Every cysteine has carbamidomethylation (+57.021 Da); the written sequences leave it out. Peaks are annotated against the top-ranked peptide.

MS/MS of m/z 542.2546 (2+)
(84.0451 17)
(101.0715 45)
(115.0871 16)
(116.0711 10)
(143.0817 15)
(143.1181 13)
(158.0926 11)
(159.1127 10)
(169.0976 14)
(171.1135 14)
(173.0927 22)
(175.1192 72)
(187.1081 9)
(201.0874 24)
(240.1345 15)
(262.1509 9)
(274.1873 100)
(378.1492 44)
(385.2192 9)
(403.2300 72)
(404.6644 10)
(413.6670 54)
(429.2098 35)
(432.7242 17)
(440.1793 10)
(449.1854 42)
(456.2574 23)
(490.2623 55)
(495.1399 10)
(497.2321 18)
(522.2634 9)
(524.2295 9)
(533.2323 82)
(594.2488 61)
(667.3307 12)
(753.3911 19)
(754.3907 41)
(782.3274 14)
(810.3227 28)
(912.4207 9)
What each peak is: 175.1192 is y1, 274.1873 is y2, 403.2300 is y3, 810.3227 is b7, 158.0926 is y1-NH3, 385.2192 is y3-H2O, 782.3274 is a7, 84.0451 is imm(E-H2O)
Candidate: TSNNYTEVR (confidence 95%)
PTMs: none
Molecular formula: C44H70N14O18
Theoretical neutral mass: 1082.4993 Da
Precursor mass error: -4.2 ppm
Matched intensity: 29%
Protein: TIGR02265 family protein (MXAN_3818, Q1D5S3)
Position in protein: 143-151
Measured neutral mass: 1082.495 Da

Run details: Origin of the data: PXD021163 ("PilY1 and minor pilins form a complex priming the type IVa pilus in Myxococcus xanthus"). Organism(s): Myxococcus xanthus DK 1622. Protease used: trypsin. Which instrument? Q Exactive.